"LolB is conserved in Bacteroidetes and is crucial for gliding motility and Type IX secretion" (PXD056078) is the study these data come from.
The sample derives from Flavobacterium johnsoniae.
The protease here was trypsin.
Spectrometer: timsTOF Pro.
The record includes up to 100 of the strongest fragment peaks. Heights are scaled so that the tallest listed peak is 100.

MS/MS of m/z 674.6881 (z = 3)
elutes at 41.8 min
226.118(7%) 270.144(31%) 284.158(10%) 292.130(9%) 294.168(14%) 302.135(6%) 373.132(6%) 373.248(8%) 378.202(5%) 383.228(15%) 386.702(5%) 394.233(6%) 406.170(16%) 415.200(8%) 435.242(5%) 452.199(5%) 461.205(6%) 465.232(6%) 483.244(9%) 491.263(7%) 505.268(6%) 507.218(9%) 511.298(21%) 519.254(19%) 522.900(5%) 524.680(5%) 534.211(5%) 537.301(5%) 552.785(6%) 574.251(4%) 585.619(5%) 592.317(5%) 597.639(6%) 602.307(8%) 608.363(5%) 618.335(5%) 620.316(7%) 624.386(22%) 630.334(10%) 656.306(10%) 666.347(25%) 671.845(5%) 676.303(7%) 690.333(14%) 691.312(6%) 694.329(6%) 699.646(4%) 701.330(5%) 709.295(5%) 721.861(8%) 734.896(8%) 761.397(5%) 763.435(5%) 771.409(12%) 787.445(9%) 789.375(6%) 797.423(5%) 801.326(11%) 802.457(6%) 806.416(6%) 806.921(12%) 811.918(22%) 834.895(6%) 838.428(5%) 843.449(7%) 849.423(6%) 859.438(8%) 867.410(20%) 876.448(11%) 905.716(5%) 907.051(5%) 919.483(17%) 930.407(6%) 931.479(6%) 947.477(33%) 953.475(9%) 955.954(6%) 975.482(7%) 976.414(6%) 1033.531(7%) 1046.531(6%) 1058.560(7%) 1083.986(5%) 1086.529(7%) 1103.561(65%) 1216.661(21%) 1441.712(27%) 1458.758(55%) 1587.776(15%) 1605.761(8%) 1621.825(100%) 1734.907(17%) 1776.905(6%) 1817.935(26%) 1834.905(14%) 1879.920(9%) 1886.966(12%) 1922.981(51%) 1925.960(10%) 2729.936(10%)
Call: VSTIYQNIGVC[+57.0215]YLHLNK
Posterior probability: 0.99
Mods: carbamidomethylation on C11 | Elemental formula: C91H144N24O26S | Explained intensity: 52% | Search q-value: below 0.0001 | From protein: histidine kinase (SAMN05444388_101500, A0A1M5GP24) | Species: Flavobacterium johnsoniae | Order taken from the database: S2-T3, Q6-N7, H14-K17
Peak labels: 511.298 (y4+) | 624.386 (y5+) | 787.445 (y6+) | 394.233 (y6++) | 947.477 (y7+) | 1046.531 (y8+) | 1103.561 (y9+) | 1216.661 (y10+) | 1458.758 (y12+) | 1621.825 (y13+) | 1734.907 (y14+) | 1922.981 (y16+) | 806.416 (b7+) | 919.483 (b8+) | 1086.529 (y9-NH3+) | 1441.712 (y12-NH3+) | 859.438 (y14-NH3++) | 1817.935 (y15-H2O+) | 953.475 (y16-NH3++) | 270.144 (b3-H2O+) | 383.228 (b4-H2O+) | 789.375 (b7-NH3+) | 1058.560 (b10-NH3+) | 292.130 (internal YQ) | 378.202 (internal TIY) | 406.170 (internal YQN) | 465.232 (internal STIY) | 519.254 (internal IYQN)